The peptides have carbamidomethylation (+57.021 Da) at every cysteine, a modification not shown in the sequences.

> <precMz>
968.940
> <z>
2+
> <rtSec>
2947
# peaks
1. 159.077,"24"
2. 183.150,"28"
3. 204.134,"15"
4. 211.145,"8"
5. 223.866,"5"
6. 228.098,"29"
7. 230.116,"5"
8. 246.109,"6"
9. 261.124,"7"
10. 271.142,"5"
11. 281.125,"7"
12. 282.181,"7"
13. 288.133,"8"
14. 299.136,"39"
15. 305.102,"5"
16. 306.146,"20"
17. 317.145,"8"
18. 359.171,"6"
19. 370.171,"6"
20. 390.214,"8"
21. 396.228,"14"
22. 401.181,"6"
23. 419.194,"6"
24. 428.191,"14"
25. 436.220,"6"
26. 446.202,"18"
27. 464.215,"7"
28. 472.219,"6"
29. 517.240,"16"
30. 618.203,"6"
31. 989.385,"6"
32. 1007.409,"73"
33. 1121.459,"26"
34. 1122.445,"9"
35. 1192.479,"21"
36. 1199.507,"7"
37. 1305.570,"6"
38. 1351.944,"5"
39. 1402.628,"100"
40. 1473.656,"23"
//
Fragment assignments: 159.077 = b2, 183.150 = int(PI-CO), 204.134 = y2, 211.145 = int(PI), 228.098 = b3-H2O, 230.116 = int(ASA), 246.109 = b3, 282.181 = int(API), 288.133 = int(SAF-H2O), 299.136 = b4-H2O, 306.146 = int(SAF), 317.145 = b4, 390.214 = y3, 396.228 = int(PIAN), 436.220 = a5, 446.202 = b5-H2O, 464.215 = b5, 517.240 = b6-H2O, 618.203 = int(PCECA), 989.385 = y8-H2O, 1007.409 = y8, 1121.459 = y9, 1192.479 = y10, 1305.570 = y11, 1402.628 = y12, 1473.656 = y13
Possible sequences:
1. SASAFAPIANPCECAWGK - very high, 99%
Mods: only the fixed ones; Elemental formula: C84H125N23O26S2; Monoisotopic mass: 1935.8608 Da; Matched intensity: 85%; Bond coverage: 11 of 17; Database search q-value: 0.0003; Observed mass: 1935.865 Da; Order not fixed by the main ion series: S1-A2, P11-A15, G17-K18

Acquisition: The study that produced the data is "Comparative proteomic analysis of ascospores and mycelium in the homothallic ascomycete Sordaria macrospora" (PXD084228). Organism: Sordaria macrospora. Sample conditions: genotype: wild type; medium: SWG medium. The enzyme used for digestion was trypsin. Instrument: Q Exactive HF (fragmentation by HCD).